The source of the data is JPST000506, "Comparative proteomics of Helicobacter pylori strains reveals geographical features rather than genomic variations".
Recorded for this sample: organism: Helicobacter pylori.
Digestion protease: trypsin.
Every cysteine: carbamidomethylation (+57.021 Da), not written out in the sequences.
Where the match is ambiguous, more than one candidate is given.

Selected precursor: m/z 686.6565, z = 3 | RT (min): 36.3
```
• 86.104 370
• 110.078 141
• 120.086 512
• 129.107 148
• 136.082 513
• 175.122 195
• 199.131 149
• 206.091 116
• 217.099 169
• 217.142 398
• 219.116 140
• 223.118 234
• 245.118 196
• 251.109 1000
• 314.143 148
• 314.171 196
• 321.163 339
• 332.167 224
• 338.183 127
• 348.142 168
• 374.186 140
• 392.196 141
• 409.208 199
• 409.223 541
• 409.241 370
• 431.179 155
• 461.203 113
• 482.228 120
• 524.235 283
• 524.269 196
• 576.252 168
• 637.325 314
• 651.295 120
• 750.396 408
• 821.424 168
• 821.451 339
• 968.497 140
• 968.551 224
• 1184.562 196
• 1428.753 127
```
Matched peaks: 175.122 [y1 +R], 338.183 [y2 +Y], 409.223 [y3 +A], 637.325 [y5 +ID], 821.451 [y7 +AL], 392.196 [y3-17]
Assignment: DYSYTPFSEFALIDAYR [probable]
Modified residues: none
Precursor mass error: +2.8 ppm
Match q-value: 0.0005
Neutral mass: 2056.948 Da
Order taken from the database: D1-F10, A11-L12, I13-D14